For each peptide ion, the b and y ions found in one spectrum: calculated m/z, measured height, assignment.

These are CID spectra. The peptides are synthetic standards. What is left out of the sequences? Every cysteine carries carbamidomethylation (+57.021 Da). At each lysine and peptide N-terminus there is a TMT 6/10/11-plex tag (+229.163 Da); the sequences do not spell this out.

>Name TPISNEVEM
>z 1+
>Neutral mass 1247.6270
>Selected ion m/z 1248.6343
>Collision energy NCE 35
541.355		22 b3
628.387		10 b4
708.287		2 y6
742.430		18 b5
871.472		81 b6
918.424		45 y8
970.541		75 b7
1099.583		100 b8
//

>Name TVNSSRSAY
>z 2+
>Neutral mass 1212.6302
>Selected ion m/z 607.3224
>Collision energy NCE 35
182.081		8 y1
253.118		5 y2
292.145		2 y5^2+
331.218		30 b1
392.683		1 y7^2+
430.286		25 b2
437.751		100 b6^2+
442.217		7 y8^2+
481.267		42 b7^2+
496.251		10 y4
516.785		94 b8^2+
544.329		32 b3
583.283		22 y5
631.361		23 b4
670.315		11 y6
718.393		28 b5
784.358		32 y7
874.494		2 b6
883.427		51 y8
961.526		1 b7
1032.564		4 b8
//

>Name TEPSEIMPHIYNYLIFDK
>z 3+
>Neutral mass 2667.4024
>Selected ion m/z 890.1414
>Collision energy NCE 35
331.218		2 b1
376.276		27 y1
432.773		1 y5^2+
460.260		10 b2
491.303		11 y2
514.305		1 y6^2+
557.313		3 b3
626.316		65 b9^2+
638.371		49 y3
644.345		2 b4
652.858		1 y8^2+
682.858		42 b10^2+
709.400		2 y9^2+
751.455		44 y4
764.389		24 b11^2+
773.388		38 b5
777.930		4 y10^2+
821.411		42 b12^2+
826.456		38 y11^2+
864.539		32 y5
902.943		62 b13^2+
948.518		5 y13^2+
959.485		69 b14^2+
1016.027		57 b15^2+
1017.512		100 b7
1027.603		19 y6
1089.561		14 b16^2+
1105.082		9 y16^2+
1114.565		2 b8
1141.646		22 y7
1147.074		23 b17^2+
1169.603		1 y17^2+
1251.624		5 b9
1304.709		37 y8
1364.708		3 b10
1417.793		9 y9
1554.852		1 y10
1651.905		3 y11
//

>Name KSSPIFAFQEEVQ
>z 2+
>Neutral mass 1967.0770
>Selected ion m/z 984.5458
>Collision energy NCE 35
559.852		5 b6^2+
587.428		3 b1
595.371		8 b7^2+
668.905		7 b8^2+
674.460		1 b2
732.934		18 b9^2+
761.492		4 b3
797.456		29 b10^2+
861.977		100 b11^2+
911.511		72 b12^2+
971.629		5 b5
1118.697		6 b6
1189.734		8 b7
1336.803		6 b8
1464.861		3 b9
1593.904		1 b10
//

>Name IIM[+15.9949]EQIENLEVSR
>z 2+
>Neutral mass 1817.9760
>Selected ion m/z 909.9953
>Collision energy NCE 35
262.151		5 y2
343.254		91 b1
359.198		3 y6^2+
361.219		51 y3
423.719		2 y7^2+
456.338		84 b2
490.262		26 y4
544.291		6 y9^2+
603.346		44 y5
682.330		5 y11^2+
717.389		100 y6
732.416		44 b4
738.872		6 y12^2+
846.432		78 y7
860.475		63 b5
959.516		43 y8
973.559		39 b6
1087.574		64 y9
1102.602		67 b7
1216.617		80 y10
1329.729		34 b9
1363.652		62 y11
1458.771		43 b10
1476.736		97 y12
1557.840		10 b11
1644.872		22 b12
//

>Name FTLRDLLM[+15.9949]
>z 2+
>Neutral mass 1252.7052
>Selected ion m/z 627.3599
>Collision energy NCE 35
279.137		8 y2
374.239		11 b4^2+
377.239		8 b1
388.720		1 y6^2+
392.221		3 y3
431.753		82 b5^2+
439.244		1 y7^2+
478.286		9 b2
488.295		30 b6^2+
507.248		3 y4
544.837		100 b7^2+
591.370		13 b3
663.349		3 y5
747.471		4 b4
776.433		4 y6
862.498		9 b5
877.481		12 y7
975.582		8 b6
1088.667		74 b7
//

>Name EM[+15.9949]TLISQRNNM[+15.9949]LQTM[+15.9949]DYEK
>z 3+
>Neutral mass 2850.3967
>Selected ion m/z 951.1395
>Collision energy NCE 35
376.276		1 y1
668.382		5 y3
902.432		4 y12^2+
910.963		1 b13^2+
930.444		100 y5
1092.518		3 b16^2+
//

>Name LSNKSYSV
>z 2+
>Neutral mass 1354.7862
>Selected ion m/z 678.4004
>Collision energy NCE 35
343.254		31 b1
430.286		13 b2
451.297		46 b4^2+
463.761		1 y6^2+
494.813		87 b5^2+
544.329		13 b3
576.345		100 b6^2+
619.861		89 b7^2+
812.472		15 y5
901.587		3 b4
926.514		19 y6
988.619		3 b5
1013.547		82 y7
1151.682		2 b6
//

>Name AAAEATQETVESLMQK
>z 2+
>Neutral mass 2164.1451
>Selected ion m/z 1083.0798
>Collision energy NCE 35
301.207		3 b1
372.244		30 b2
376.276		28 y1
443.282		36 b3
504.334		29 y2
572.324		91 b4
635.375		63 y3
643.361		63 b5
744.409		42 b6
748.459		25 y4
761.903		10 y11^2+
835.491		100 y5
872.468		48 b7
964.534		99 y6
1001.510		76 b8
1063.602		42 y7
1102.558		37 b9
1164.650		82 y8
1201.626		30 b10
1293.692		64 y9
1330.669		58 b11
1417.701		17 b12
1421.751		34 y10
1522.798		54 y11
1530.785		8 b13
1593.836		53 y12
1661.825		17 b14
1722.878		23 y13
1789.884		16 b15
1793.915		16 y14
1864.952		14 y15
//